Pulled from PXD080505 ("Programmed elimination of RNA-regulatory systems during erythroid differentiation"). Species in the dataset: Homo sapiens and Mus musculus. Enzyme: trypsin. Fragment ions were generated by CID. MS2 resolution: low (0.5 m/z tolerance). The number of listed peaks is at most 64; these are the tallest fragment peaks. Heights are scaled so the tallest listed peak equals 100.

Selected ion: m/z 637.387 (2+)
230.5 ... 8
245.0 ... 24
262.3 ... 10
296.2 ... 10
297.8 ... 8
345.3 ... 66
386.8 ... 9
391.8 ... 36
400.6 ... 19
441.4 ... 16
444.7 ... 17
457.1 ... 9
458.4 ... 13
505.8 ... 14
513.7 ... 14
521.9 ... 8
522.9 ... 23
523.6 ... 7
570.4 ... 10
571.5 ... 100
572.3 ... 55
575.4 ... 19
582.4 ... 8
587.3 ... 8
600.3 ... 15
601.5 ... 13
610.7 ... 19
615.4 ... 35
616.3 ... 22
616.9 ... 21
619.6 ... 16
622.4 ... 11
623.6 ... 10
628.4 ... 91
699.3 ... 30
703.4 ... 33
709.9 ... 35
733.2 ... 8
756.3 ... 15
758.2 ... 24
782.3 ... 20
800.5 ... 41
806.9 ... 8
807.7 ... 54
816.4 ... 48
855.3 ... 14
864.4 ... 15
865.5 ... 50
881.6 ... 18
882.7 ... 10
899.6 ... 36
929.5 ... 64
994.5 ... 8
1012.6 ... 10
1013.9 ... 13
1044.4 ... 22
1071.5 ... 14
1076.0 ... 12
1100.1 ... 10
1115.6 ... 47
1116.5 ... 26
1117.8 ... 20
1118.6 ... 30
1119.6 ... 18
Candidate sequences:
1. (+229.16)-DIIQTVLSR (0.99)
Modified residues: a TMT 6/10/11-plex tag on the N-terminus | Formula: C53[13C]4H101N14[15N]O17 | Monoisotopic mass: 1272.7604 Da | Intensity explained: 39% | Source protein: AP-1 complex subunit sigma-3 (Ap1s3, Q7TN05) | Precursor neutral mass: 1272.759 Da | Stretches of unproven order: S8-R9
Ions assigned:
230.5 ... 8 <unknown>
245.0 ... 24 <unknown>
262.3 ... 10 <y2>
296.2 ... 10 <unknown>
297.8 ... 8 <unknown>
345.3 ... 66 <b1>
386.8 ... 9 <unknown>
391.8 ... 36 <unknown>
400.6 ... 19 <unknown>
441.4 ... 16 <unknown>
444.7 ... 17 <unknown>
457.1 ... 9 <unknown>
458.4 ... 13 <b2>
505.8 ... 14 <unknown>
513.7 ... 14 <unknown>
521.9 ... 8 <unknown>
522.9 ... 23 <unknown>
523.6 ... 7 <unknown>
570.4 ... 10 <unknown>
571.5 ... 100 <b3>
572.3 ... 55 <unknown>
575.4 ... 19 <y5>
582.4 ... 8 <unknown>
587.3 ... 8 <unknown>
600.3 ... 15 <unknown>
601.5 ... 13 <unknown>
610.7 ... 19 <unknown>
615.4 ... 35 <unknown>
616.3 ... 22 <unknown>
616.9 ... 21 <unknown>
619.6 ... 16 <unknown>
622.4 ... 11 <unknown>
623.6 ... 10 <unknown>
628.4 ... 91 <precursor-H2O^2>
699.3 ... 30 <b4>
703.4 ... 33 <y6>
709.9 ... 35 <unknown>
733.2 ... 8 <unknown>
756.3 ... 15 <unknown>
758.2 ... 24 <unknown>
782.3 ... 20 <unknown>
800.5 ... 41 <b5>
806.9 ... 8 <unknown>
807.7 ... 54 <unknown>
816.4 ... 48 <y7>
855.3 ... 14 <unknown>
864.4 ... 15 <unknown>
865.5 ... 50 <unknown>
881.6 ... 18 <b6-H2O>
882.7 ... 10 <b6-H2O+i>
899.6 ... 36 <b6>
929.5 ... 64 <y8>
994.5 ... 8 <b7-H2O>
1012.6 ... 10 <b7>
1013.9 ... 13 <unknown>
1044.4 ... 22 <unknown>
1071.5 ... 14 <unknown>
1076.0 ... 12 <unknown>
1100.1 ... 10 <unknown>
1115.6 ... 47 <unknown>
1116.5 ... 26 <unknown>
1117.8 ... 20 <unknown>
1118.6 ... 30 <unknown>
1119.6 ... 18 <unknown>